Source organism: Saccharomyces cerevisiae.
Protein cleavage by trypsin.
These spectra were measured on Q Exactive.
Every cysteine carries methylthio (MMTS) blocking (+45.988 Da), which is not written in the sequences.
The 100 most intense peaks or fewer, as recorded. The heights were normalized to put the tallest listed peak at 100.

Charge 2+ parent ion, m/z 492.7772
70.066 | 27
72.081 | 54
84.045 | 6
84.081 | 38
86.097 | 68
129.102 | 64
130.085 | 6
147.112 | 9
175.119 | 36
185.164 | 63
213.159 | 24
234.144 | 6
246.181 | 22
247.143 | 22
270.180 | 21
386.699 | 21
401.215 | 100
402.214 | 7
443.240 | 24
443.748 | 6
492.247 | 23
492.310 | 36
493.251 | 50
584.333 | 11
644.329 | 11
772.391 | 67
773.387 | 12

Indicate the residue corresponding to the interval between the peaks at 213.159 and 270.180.
Gap: 57.021 | Match: glycine (G) | Residue mass: 57.021

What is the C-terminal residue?
Arginine, written R.

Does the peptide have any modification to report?
No, nothing to report.

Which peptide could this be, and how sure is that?
VLGAKDPER
Match confidence: 99%

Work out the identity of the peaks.
imm P = 70.07 | imm V = 72.08 | imm E-H2O = 84.05 | imm K-NH3 = 84.08 | imm L/I = 86.10 | y1 = 175.12 | a2 = 185.16 | b2 = 213.16 | b3 = 270.18 | y7²⁺ = 386.70 | y3 = 401.22 | y8²⁺ = 443.24 | b6 = 584.33 | y5 = 644.33 | y7 = 772.39